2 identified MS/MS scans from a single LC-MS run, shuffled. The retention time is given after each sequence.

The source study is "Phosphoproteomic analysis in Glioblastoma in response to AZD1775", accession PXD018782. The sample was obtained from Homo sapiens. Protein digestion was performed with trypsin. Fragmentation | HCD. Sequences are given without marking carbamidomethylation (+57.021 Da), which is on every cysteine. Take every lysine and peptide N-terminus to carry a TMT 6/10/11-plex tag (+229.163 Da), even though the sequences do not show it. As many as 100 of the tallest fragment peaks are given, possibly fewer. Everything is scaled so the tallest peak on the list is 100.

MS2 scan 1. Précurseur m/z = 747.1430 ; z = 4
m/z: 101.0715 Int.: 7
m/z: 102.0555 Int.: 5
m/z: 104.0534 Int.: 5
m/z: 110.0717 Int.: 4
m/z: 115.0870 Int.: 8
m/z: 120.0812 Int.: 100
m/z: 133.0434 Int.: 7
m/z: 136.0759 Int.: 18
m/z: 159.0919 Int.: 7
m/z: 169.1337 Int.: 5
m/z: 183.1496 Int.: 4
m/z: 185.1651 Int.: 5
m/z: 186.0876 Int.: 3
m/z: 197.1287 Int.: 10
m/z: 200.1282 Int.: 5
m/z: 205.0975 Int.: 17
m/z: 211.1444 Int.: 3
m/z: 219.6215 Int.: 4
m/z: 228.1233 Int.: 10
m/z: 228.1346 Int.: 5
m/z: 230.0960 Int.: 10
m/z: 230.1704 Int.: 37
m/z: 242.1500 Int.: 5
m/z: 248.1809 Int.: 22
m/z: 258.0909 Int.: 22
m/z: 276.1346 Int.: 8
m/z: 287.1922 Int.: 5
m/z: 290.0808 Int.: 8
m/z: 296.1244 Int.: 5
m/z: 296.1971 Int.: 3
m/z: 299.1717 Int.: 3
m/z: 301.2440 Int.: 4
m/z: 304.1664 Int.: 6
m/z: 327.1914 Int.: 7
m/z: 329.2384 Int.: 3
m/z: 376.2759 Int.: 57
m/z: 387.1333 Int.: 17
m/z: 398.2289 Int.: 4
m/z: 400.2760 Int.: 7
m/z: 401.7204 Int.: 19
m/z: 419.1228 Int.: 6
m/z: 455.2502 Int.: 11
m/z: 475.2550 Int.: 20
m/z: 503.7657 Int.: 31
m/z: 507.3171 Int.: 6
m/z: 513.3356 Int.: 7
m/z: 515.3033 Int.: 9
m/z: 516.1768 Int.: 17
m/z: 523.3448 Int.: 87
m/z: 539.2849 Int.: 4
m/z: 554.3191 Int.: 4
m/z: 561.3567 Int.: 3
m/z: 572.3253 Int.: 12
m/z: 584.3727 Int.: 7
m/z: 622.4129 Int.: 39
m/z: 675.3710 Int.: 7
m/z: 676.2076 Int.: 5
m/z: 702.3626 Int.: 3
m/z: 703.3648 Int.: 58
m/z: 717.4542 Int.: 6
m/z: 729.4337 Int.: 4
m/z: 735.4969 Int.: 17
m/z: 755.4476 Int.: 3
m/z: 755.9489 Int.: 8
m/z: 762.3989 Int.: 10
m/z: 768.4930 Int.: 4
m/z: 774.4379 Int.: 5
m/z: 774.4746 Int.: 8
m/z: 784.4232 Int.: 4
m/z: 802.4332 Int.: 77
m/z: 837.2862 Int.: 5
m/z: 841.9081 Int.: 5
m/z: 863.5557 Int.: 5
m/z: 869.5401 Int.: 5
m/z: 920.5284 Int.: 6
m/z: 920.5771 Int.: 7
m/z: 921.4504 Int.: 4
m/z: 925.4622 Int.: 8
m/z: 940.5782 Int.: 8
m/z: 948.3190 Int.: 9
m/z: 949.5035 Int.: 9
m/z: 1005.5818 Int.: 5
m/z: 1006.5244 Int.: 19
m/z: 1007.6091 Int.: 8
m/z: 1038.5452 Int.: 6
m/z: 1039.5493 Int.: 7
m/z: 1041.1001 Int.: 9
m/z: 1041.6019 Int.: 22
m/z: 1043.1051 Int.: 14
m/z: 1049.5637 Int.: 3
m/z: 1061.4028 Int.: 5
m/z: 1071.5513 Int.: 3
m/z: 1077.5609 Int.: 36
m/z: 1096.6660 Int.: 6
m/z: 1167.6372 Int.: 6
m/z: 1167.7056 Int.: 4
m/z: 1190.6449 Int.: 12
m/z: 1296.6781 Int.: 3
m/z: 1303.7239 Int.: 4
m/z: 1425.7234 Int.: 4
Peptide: VADGMVFGALLPCEECSGQLVFK
ID confidence: firm
Alternatives: none
Labelled peaks: 376.2759 is y1 | 523.3448 is y2 | 622.4129 is y3 | 735.4969 is y4 | 863.5557 is y5 | 920.5771 is y6 | 1007.6091 is y7 | 1167.6372 is y8 | 1296.6781 is y9 | 1425.7234 is y10 | 841.9081 is y12^2 | 329.2384 is b1 | 400.2760 is b2 | 515.3033 is b3 | 572.3253 is b4 | 703.3648 is b5 | 802.4332 is b6 | 949.5035 is b7 | 1006.5244 is b8 | 1077.5609 is b9 | 1190.6449 is b10 | 1303.7239 is b11 | 554.3191 is b4-H2O | 784.4232 is b6-H2O | 301.2440 is a1 | 675.3710 is a5 | 774.4379 is a6 | 1049.5637 is a9 | 183.1496 is internal LP-CO | 186.0876 is internal GQ | 205.0975 is internal FG | 211.1444 is internal LP | 230.0960 is internal PC-CO | 242.1500 is internal QL | 258.0909 is internal PC | 276.1346 is internal FGA | 290.0808 is internal CE | 299.1717 is internal GQL | 304.1664 is internal VFG | 387.1333 is internal PCE | 419.1228 is internal CEE | 516.1768 is internal PCEE | 676.2076 is internal PCEEC | 101.0715 is imm(Q) | 102.0555 is imm(E) | 104.0534 is imm(M) | 120.0812 is imm(F) | 133.0434 is imm(C(cam)) | 230.1704 is tag ion
Elution time: 45.0 minutes

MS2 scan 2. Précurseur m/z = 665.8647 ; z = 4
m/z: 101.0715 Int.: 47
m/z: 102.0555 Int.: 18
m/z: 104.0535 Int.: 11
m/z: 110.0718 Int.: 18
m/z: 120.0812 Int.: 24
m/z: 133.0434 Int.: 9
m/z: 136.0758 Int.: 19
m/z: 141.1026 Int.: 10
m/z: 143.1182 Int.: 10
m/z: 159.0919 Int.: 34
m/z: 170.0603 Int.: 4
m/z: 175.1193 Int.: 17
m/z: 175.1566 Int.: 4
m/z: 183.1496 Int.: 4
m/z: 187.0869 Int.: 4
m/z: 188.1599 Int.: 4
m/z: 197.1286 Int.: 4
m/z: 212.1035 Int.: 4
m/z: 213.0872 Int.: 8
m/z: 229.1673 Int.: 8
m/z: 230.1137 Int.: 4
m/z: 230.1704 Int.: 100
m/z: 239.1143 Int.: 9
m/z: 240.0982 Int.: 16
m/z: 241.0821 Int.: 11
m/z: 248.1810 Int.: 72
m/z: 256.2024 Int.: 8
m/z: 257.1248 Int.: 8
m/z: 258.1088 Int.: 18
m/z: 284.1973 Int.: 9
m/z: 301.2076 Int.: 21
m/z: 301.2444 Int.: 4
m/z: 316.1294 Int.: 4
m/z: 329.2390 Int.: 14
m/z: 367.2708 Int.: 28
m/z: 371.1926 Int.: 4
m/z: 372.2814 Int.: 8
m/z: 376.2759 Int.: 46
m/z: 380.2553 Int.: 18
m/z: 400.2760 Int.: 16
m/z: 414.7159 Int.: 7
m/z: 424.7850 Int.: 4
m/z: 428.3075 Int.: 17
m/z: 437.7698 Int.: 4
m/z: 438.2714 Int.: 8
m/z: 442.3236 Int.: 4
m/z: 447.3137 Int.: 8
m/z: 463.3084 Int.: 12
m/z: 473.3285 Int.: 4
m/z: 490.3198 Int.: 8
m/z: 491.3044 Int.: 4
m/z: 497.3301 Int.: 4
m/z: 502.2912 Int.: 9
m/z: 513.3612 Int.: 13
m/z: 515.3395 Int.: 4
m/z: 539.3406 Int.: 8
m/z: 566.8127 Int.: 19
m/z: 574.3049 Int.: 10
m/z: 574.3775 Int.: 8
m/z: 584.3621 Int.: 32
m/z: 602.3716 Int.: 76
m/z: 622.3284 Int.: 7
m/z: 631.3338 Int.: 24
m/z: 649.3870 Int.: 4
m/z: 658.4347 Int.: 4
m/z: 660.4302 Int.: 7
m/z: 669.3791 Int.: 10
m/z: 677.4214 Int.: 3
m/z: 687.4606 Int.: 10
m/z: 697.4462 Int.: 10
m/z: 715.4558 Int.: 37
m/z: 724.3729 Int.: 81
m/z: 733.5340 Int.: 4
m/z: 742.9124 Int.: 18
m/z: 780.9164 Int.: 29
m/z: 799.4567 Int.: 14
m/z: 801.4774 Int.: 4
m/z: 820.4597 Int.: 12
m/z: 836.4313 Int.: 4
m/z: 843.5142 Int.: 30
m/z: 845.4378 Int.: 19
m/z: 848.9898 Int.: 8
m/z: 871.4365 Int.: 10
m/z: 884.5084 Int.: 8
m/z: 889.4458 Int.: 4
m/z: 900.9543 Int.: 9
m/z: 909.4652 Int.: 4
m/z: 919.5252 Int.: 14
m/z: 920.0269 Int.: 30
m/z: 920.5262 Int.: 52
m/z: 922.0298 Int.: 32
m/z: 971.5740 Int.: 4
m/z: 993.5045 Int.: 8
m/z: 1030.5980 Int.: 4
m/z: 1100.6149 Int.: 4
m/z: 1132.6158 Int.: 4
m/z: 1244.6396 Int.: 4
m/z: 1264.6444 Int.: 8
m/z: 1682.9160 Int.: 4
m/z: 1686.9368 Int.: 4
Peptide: VVSSLQQEIWEEEDLNRK
ID confidence: firm
Alternatives: none
Labelled peaks: 376.2759 is y1 | 380.2553 is y4^2 | 437.7698 is y5^2 | 502.2912 is y6^2 | 1132.6158 is y7 | 566.8127 is y7^2 | 631.3338 is y8^2 | 724.3729 is y9^2 | 780.9164 is y10^2 | 845.4378 is y11^2 | 909.4652 is y12^2 | 329.2390 is b1 | 428.3075 is b2 | 515.3395 is b3 | 602.3716 is b4 | 715.4558 is b5 | 843.5142 is b6 | 971.5740 is b7 | 1100.6149 is b8 | 1244.6396 is y8-NH3 | 622.3284 is y8-H2O^2 | 836.4313 is y11-H2O^2 | 900.9543 is y12-NH3^2 | 497.3301 is b3-H2O | 584.3621 is b4-H2O | 697.4462 is b5-H2O | 301.2444 is a1 | 574.3775 is a4 | 687.4606 is a5 | 371.1926 is internal QEI | 101.0715 is imm(Q) | 102.0555 is imm(E) | 159.0919 is imm(W) | 230.1704 is tag ion
Probable second peptide in the scan: AVLFCLSEDKK (3+), giving 400.2760 is b2 | 513.3612 is b3 | 660.4302 is b4 | 733.5340 is y2 | 820.4597 is b5 | 1264.6444 is b9
Elution time: 35.7 minutes